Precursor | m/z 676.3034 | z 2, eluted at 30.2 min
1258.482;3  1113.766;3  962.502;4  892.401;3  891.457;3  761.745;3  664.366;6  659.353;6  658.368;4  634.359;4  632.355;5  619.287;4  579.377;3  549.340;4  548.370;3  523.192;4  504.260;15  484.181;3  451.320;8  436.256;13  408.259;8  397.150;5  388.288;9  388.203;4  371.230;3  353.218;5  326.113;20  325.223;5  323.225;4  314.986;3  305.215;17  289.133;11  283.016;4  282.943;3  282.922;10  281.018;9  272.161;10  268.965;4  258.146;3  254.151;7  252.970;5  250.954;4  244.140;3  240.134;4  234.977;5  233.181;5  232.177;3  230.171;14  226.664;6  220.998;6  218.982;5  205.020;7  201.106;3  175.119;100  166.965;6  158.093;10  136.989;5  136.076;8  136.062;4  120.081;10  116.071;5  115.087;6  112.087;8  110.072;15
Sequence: (+304.21)-MIDM(+15.99)GSAC(+47.98)R
Est. probability: 0.90
PTMs: a TMTpro tag on the N-terminus, oxidation on M4 and trioxidation on C8; Chemical formula: C45[13C]7H91N13[15N]2O20S3; Backbone bonds with an ion: 7 of 8; From protein: Kinesin-like protein KIF2C (KIF2C, Q99661); Taxon: Homo sapiens; Observed mass: 1350.592 Da; Stretches of unproven order: M4-G5
Fragment assignments:
1258.482;3(n/a)  1113.766;3(n/a)  962.502;4(n/a)  892.401;3(n/a)  891.457;3(b6-CH4SO)  761.745;3(n/a)  664.366;6(b3)  659.353;6(n/a)  658.368;4(n/a)  634.359;4(n/a)  632.355;5(n/a)  619.287;4(n/a)  579.377;3(n/a)  549.340;4(b2)  548.370;3(n/a)  523.192;4(y5-H2O)  504.260;15(n/a)  484.181;3(y4)  451.320;8(n/a)  436.256;13(b1)  408.259;8(a1)  397.150;5(y3)  388.288;9(n/a)  388.203;4(n/a)  371.230;3(n/a)  353.218;5(n/a)  326.113;20(y2)  325.223;5(n/a)  323.225;4(n/a)  314.986;3(n/a)  305.215;17(cleaved tag)  289.133;11(n/a)  283.016;4(n/a)  282.943;3(n/a)  282.922;10(n/a)  281.018;9(n/a)  272.161;10(n/a)  268.965;4(n/a)  258.146;3(n/a)  254.151;7(n/a)  252.970;5(n/a)  250.954;4(n/a)  244.140;3(n/a)  240.134;4(n/a)  234.977;5(n/a)  233.181;5(n/a)  232.177;3(n/a)  230.171;14(n/a)  226.664;6(n/a)  220.998;6(n/a)  218.982;5(n/a)  205.020;7(n/a)  201.106;3(n/a)  175.119;100(y1)  166.965;6(n/a)  158.093;10(y1-NH3)  136.989;5(n/a)  136.076;8(n/a)  136.062;4(n/a)  120.081;10(n/a)  116.071;5(n/a)  115.087;6(n/a)  112.087;8(imm. R-NH3)  110.072;15(n/a)

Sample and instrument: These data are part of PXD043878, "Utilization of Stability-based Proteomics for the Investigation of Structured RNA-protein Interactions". Sample origin: Homo sapiens. Conditions of this sample: strain: LNCaP; material: nuclear lysate. Peptides were produced with trypsin as the protease. Fragmentation by HCD; spectra measured on Orbitrap Exploris 480.